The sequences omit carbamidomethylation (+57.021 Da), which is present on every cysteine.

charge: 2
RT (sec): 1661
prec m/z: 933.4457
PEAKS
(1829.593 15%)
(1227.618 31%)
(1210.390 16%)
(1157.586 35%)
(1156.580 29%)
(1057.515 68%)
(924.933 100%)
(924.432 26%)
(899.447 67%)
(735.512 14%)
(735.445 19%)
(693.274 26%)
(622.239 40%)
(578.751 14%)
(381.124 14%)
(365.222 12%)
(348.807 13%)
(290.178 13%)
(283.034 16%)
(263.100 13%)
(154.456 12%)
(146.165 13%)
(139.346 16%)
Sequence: QVGCGHAVSAPTNAHFGR (prob. 0.60) / something unlisted (prob. 0.40)
Fragment assignments: 899.447 [y8], 1057.515 [y10], 1156.580 [y11], 1227.618 [y12], 622.239 [b6-17], 693.274 [b7-17], 924.432 [prec-18^2+], 924.933 [prec-17^2+], 1157.586 [y11 M+1]

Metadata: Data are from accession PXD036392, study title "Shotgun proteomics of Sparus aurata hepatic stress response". The origin of the sample is Sparus aurata. Sample details: material: liver; trial: net handling; time: 45 days. The peptides come from proteins digested with trypsin. Instrument of acquisition: Q Exactive.